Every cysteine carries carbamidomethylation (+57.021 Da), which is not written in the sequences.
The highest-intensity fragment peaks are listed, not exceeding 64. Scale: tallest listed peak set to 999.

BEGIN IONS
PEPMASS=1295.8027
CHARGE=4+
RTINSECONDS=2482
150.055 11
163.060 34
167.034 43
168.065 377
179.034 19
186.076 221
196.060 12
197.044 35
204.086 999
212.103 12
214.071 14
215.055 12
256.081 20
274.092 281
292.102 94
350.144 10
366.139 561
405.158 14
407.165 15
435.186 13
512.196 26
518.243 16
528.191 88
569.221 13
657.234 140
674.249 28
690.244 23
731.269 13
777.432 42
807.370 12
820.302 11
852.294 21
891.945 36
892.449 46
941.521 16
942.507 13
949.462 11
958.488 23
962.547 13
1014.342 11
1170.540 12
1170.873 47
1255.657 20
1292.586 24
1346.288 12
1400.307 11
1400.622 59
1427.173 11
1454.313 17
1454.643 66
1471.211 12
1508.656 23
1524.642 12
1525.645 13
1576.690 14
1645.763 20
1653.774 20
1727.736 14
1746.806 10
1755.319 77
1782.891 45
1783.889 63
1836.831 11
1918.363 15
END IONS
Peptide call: FTADMLQNCSGLADPNFGFEEGKPCFIIK plus an N-glycan near 1874 Da; its composition is open
Conf.: highly likely, 90%
Ion assignments: 168.07 (HexNAc-2H2O), 186.08 (HexNAc-H2O), 204.09 (HexNAc), 212.10 (int PN), 366.14 (HexHexNAc), 405.16 (int PCF), 435.19 (b4+), 512.20 (HexHexNAcFuc), 518.24 (int PCFI), 528.19 (Hex2HexNAc), 777.43 (y6+), 807.37 (b7+), 891.95 (y15++), 892.45 (y15++ iso1), 949.46 (y16++), 962.55 (y8+), 1170.54 (Y1+++), 1170.87 (Y1+++ iso1), 1524.64 (b14+), 1525.65 (b14+ iso1), 1653.77 (Y0++), 1755.32 (Y1++), 1782.89 (y15+), 1783.89 (y15+ iso1)

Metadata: Proteins were digested with trypsin. Frag. method: HCD.